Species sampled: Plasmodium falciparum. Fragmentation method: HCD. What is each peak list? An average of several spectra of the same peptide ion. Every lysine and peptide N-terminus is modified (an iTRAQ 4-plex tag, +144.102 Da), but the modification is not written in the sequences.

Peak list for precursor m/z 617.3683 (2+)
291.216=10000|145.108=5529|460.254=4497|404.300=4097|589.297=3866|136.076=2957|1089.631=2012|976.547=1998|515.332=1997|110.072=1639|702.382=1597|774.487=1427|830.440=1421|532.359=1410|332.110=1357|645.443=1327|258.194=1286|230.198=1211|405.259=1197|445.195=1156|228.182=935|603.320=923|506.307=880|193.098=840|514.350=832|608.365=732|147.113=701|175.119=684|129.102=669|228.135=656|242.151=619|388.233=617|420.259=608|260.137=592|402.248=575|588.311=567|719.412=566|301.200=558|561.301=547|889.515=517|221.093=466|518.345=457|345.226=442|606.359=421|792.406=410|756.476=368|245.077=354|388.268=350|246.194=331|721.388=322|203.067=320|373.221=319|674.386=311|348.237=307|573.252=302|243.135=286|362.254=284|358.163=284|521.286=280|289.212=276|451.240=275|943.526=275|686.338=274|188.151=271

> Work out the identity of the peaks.
291.216  y1 +K
404.300  y2 +I
532.359  y3 +Q
645.443  y4 +I
774.487  y5 +E
889.515  y6 +D
976.547  y7 +S
258.194  b1 +L
345.226  b2 +S
460.254  b3 +D
589.297  b4 +E
702.382  b5 +I
830.440  b6 +Q
943.526  b7 +I
514.350  y3-H2O
515.332  y3-NH3
756.476  y5-H2O
230.198  a1
561.301  a4
674.386  a5
608.365  precursor-H2O++
203.067  int. SD
242.151  int. IQ
243.135  int. EI
245.077  int. DE
332.110  int. SDE
358.163  int. DEI
445.195  int. SDEI
145.108  cleaved tag

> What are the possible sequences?
LSDEIQIK (confident, 99%)